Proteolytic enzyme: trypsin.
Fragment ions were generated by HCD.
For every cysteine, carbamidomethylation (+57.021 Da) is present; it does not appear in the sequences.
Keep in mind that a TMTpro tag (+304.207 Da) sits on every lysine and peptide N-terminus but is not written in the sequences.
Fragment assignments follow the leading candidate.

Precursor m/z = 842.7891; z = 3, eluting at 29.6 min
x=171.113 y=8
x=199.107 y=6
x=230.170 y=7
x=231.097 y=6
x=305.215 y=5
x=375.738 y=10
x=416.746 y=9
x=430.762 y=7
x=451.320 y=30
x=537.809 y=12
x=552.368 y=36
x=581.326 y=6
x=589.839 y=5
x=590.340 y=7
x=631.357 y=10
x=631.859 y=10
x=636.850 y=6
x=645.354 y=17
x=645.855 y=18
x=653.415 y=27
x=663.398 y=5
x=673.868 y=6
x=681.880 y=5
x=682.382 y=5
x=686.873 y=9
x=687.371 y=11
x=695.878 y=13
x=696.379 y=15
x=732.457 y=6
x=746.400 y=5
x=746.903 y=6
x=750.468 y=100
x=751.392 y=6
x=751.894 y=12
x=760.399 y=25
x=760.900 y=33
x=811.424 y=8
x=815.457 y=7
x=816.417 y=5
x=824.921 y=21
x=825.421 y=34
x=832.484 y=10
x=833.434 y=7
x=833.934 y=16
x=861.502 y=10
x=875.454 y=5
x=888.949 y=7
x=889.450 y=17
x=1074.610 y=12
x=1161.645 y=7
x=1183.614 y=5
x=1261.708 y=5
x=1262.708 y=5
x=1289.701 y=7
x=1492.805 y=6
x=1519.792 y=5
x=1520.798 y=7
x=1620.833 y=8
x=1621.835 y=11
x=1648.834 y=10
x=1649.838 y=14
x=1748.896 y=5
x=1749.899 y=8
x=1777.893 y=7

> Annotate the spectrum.
171.113 internal-PT-CO, 199.107 internal-PT, 231.097 internal-TE, 305.215 cleaved tag, 375.738 y4^2, 416.746 b4^2, 430.762 y5-H2O^2, 451.320 y1, 537.809 b6^2, 552.368 y2, 581.326 b7^2, 645.354 b8^2, 645.855 b8^2 iso1, 653.415 y3, 686.873 b9-H2O^2, 687.371 b9-NH3^2, 695.878 b9^2, 696.379 b9^2 iso1, 732.457 y4-H2O, 750.468 y4, 751.392 b10-H2O^2, 760.399 b10^2, 760.900 b10^2 iso1, 815.457 b4-NH3, 824.921 b11^2, 825.421 b11^2 iso1, 832.484 b4, 861.502 y5-NH3, 888.949 b12^2, 1074.610 b6, 1161.645 b7, 1261.708 a8, 1262.708 a8 iso1, 1289.701 b8, 1519.792 b10, 1520.798 b10 iso1, 1620.833 a11, 1621.835 a11 iso1, 1648.834 b11, 1649.838 b11 iso1

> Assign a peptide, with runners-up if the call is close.
- RELEIESQTEEQPTTK: high, 99%

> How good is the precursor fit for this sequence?
Theoretical m/z = 842.7896, thus error = -0.6 ppm.

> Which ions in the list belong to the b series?
b4, b6, b7, b8, b9, b10, b11 and b12.

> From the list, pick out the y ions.
y1, y2, y3 and y4.

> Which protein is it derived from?
U3 small nucleolar RNA-associated protein 6 homolog (UTP6, Q9NYH9), residues 280 to 295.